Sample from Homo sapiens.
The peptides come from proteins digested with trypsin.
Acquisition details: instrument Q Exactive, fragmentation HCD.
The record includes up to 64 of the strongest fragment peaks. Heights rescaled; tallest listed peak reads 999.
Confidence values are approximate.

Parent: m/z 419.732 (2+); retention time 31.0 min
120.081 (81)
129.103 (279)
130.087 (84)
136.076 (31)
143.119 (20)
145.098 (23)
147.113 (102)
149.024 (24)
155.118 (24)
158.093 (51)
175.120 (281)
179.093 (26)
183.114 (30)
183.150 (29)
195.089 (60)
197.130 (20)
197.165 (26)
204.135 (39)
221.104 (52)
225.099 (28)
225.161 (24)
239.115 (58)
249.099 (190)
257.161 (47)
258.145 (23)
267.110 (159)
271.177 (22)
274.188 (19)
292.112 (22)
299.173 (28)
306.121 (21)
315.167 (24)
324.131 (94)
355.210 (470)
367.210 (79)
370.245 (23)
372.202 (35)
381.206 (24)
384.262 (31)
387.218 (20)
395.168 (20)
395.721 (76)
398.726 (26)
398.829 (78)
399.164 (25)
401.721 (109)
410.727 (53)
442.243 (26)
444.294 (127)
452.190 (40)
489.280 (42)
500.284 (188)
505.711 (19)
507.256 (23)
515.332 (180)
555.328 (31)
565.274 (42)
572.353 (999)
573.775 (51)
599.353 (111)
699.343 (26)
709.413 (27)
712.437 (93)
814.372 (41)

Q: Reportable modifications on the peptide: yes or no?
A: Yes, it is modified: acetylation on the N-terminus.

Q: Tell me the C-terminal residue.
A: Arginine, R.

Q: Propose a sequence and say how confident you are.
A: [Acetyl]-SHGAGLVR (prob. 99%)

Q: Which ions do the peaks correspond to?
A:
y_1-NH3	158.09
y_1	175.12
int. HG	195.09
a_2	239.12
b_2-H2O	249.10
y_2-NH3	257.16
b_2	267.11
y_2	274.19
int. GAGL	299.17
b_3-H2O	306.12
b_3	324.13
y_7(2+)	355.21
y_3-NH3	370.25
b_4	395.17
precursor-H2O(2+)	410.73
y_4	444.29
b_5	452.19
y_5	515.33
y_6-NH3	555.33
b_6	565.27
y_6	572.35
y_7	709.41

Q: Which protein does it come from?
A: CKLF-like MARVEL transmembrane domain-containing protein 7 (CMTM7, Q96FZ5), residues 2 to 9.

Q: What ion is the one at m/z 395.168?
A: What appears at m/z 395.168 is b_4, namely the first 4 residues (SHGA), charge 1+.

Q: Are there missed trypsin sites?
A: No missed sites.

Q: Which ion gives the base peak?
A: m/z 572.353 represents y_6, namely the last 6 residues (GAGLVR), charge 1+.